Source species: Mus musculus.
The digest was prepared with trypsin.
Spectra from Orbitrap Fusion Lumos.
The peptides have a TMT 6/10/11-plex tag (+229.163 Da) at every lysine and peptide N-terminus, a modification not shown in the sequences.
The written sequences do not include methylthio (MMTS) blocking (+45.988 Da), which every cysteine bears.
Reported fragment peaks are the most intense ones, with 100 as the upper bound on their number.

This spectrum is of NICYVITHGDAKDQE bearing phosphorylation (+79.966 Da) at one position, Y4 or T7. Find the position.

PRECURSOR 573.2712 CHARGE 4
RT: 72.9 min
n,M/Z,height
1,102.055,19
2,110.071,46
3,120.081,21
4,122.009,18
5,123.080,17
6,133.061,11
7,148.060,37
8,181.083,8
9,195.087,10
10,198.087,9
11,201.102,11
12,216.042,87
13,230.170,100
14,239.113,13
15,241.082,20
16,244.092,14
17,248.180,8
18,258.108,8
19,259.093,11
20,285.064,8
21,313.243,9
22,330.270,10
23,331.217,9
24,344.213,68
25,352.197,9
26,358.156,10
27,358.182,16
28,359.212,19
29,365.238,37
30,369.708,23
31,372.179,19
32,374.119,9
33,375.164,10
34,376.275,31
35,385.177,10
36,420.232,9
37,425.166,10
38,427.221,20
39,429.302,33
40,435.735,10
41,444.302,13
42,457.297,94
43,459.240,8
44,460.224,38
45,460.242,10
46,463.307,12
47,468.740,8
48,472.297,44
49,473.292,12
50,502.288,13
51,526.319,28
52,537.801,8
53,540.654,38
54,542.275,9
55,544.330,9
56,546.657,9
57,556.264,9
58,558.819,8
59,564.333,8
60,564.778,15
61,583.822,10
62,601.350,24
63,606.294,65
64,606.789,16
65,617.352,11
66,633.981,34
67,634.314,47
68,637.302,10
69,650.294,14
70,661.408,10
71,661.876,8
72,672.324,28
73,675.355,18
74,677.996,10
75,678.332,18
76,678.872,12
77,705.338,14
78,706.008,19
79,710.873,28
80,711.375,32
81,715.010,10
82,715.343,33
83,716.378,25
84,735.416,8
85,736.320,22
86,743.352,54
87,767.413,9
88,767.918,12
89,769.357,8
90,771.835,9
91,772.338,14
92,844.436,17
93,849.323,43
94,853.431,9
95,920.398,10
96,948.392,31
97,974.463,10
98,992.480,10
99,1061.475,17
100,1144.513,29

Y4 carries the modification: NICY(+79.97)VITHGDAKDQE. Fits Y4, not T7: b4 at 849.323, b5 at 948.392 and b6 at 1061.475.

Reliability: 0.99
Peak assignments: 102.055 imm. E; 110.071 imm. H; 148.060 y1; 216.042 imm. Y(ph); 230.170 tag ion; 244.092 GDA internal; 258.108 y2-H2O; 259.093 y2-NH3; 344.213 b1; 352.197 ITH internal; 374.119 y3-NH3; 429.302 a2; 457.297 b2; 544.330 DAK internal; 556.264 y8-NH3(2+); 564.778 y8(2+); 601.350 KDQ internal; 606.294 b3; 606.789 y9-NH3(2+); 633.981 b12(3+); 634.314 b12(3+) isotope; 650.294 b8(2+); 672.324 b13(3+); 715.010 b14(3+); 736.320 b10(2+); 771.835 b11(2+); 772.338 b11(2+) isotope; 849.323 b4; 920.398 a5; 948.392 b5; 974.463 y7-NH3; 1061.475 b6; 1144.513 b7-H2O